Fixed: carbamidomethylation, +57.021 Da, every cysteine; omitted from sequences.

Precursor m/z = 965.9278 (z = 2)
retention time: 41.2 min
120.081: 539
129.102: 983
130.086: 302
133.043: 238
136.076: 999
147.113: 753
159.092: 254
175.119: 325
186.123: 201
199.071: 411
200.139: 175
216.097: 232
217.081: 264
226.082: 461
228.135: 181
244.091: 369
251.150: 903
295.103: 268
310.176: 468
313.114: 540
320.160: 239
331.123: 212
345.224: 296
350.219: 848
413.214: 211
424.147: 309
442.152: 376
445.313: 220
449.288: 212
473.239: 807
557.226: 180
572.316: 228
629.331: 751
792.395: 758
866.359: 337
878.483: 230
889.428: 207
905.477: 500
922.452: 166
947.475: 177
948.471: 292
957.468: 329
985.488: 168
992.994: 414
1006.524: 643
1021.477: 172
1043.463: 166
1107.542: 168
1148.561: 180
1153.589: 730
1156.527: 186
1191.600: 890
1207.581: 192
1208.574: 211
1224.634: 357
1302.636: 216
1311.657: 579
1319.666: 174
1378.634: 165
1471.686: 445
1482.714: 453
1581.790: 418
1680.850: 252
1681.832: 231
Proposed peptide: ENSECSAFTLYGVYYK
Probability correct: 0.99
Alternative assignments: nothing close
Modifications: only the fixed ones | Calculated monoisotopic mass: 1929.8455 Da | Intensity explained: 55% | Cleavages seen: 14 of 15 | Source protein: Colipase (CLPS, P02703) | Residues: 62-77 | Species: Sus scrofa
What each peak is: 120.08 = Imm-F, 129.10 = y(1)-H2O, 130.09 = y(1)-NH3, 133.04 = Imm-C(cam), 136.08 = Imm-Y, 147.11 = y(1), 199.07 = internal SE-H2O, 216.10 = a(2), 217.08 = internal SE, 226.08 = b(2)-H2O, 244.09 = b(2), 310.18 = y(2), 313.11 = b(3)-H2O, 320.16 = internal AFT, 331.12 = b(3), 442.15 = b(4)-H2O, 473.24 = y(3), 572.32 = y(4), 629.33 = y(5), 792.40 = y(6), 905.48 = y(7), 1006.52 = y(8), 1153.59 = y(9), 1207.58 = y(10)-NH3, 1224.63 = y(10), 1311.66 = y(11), 1471.69 = y(12)

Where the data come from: The protease used was trypsin. Mass spectrometer Q Exactive HF, fragmentation HCD.